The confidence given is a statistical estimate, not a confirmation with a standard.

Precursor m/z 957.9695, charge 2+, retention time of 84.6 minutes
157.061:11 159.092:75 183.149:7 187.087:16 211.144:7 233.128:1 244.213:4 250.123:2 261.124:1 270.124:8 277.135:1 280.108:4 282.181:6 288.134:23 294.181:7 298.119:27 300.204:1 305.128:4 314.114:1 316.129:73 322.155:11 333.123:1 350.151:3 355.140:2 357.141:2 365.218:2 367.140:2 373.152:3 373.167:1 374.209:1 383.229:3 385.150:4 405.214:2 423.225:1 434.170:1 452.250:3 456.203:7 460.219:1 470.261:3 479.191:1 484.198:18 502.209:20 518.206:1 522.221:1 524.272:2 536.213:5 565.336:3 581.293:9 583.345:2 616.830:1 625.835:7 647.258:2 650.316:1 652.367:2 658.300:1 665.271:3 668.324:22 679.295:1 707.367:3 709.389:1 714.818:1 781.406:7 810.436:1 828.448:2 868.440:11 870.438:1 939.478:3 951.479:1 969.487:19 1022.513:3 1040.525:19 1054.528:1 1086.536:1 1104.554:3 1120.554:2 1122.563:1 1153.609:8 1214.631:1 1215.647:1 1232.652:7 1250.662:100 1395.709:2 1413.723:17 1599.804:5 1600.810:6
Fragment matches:
1250.662  y12
159.092  W immonium
316.129  b2
298.119  b2-H2O
288.134  a2
668.324  y6
502.209  b3
969.487  y9
1040.525  y10
484.198  b3-H2O
1413.723  y13
868.440  y8
322.155  internal WY-CO
581.293  y5
1153.609  y11
183.149  internal PL-CO
1232.652  y12-H2O
211.144  internal PL
294.181  y2
625.835  y12++
781.406  y7
1600.810  y14 isotope
282.181  internal PLA
1599.804  y14
350.151  internal WY
383.229  internal PLAT
1022.513  y10-H2O
707.367  y13++
665.271  b4
470.261  internal PLATS
405.214  y3-H2O
1395.709  y13-H2O
524.272  y4
583.345  internal PLATSI
647.258  b4-H2O
951.479  y9-H2O
616.830  y12-H2O++
650.316  y6-H2O
423.225  y3
233.128  internal YP-CO
261.124  internal YP
373.167  internal WW
374.209  internal YPL
Match: EWWYPLATSISGTEFK
Assignment confidence: 99%
Mods: none | Molecular formula: C92H127N19O26 | Explained intensity: 82% | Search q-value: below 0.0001 | Protein match: Grainin 1 (EHI_167300, C4MAF9) | Position in protein: 31-46 | Protein's organism: Entamoeba histolytica | Observed mass: 1913.924 Da | Order not shown by the fragments: E1-W2, F15-K16

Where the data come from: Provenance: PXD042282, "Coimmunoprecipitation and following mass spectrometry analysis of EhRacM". Biological source: Entamoeba histolytica HM-1:IMSS. Experimental condition: strain: HM-1:IMSS; material: trophozoites; genotype: HA-EhRacM overexpression; treatment: DSP crosslinking; medium: BIS medium; extract: anti-HA co-immunoprecipitation eluate. Digestion enzyme: trypsin. Measurements were performed with Orbitrap Fusion Lumos as the instrument.